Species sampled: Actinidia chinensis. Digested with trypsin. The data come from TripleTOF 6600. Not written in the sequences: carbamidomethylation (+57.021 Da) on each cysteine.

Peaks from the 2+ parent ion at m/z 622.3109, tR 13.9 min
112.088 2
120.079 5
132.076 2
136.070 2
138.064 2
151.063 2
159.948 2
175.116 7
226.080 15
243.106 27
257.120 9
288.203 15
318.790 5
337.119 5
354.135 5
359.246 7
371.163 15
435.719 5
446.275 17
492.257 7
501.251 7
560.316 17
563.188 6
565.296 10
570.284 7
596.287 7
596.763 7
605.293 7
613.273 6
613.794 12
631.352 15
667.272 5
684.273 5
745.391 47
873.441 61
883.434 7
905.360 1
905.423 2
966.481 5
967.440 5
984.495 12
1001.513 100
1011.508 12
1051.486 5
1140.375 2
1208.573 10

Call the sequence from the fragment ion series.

At charge 2+, a precursor m/z of 622.3109 gives a neutral mass of 1242.607 Da.

y-ion ladder, read starting at the C-terminus, from H2O plus a proton (19.018):
y1 175.116: +156.098 = R
y2 288.203: +113.087 = L/I
y3 359.246: +71.043 = A
y4 446.275: +87.029 = S
y5 560.316: +114.041 = N
y6 631.352: +71.036 = A
y7 745.391: +114.039 = N
y8 873.441: +128.050 = Q
y9 1001.513: +128.072 = Q
Interval from the last y ion to the full peptide (MH+): 242.10 = a gap, perhaps N + Q

From a start of one proton (1.007), the b ions read from the N-terminal end:
b2 243.106: +242.099 = a gap, perhaps N + Q
b3 371.163: +128.057 = Q
b5 613.273: +242.110 = a gap, perhaps E + L/I, or N + Q

Result: <242.099>QQNANSALR, incomplete where a mass is shown. Mass does not tell L from I, so L stands for either.

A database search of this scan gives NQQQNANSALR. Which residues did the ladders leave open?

242.099 Da is NQ, whose residues add up to 242.102.
Peptide mass: 1242.607 Da (calculated).

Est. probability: 0.99
Fragment matches: [(112.088, "imm R-NH3"), (175.116, "y1"), (226.080, "b2-NH3"), (243.106, "b2"), (288.203, "y2"), (354.135, "b3-NH3"), (359.246, "y3"), (371.163, "b3"), (446.275, "y4"), (492.257, "y9-H2O(2+)"), (501.251, "y9(2+)"), (560.316, "y5"), (565.296, "y10(2+)"), (613.273, "b5"), (613.794, "parent-NH3(2+)"), (631.352, "y6"), (667.272, "b6-NH3"), (745.391, "y7"), (873.441, "y8"), (984.495, "y9-NH3"), (1001.513, "y9"), (1051.486, "b10-H2O")]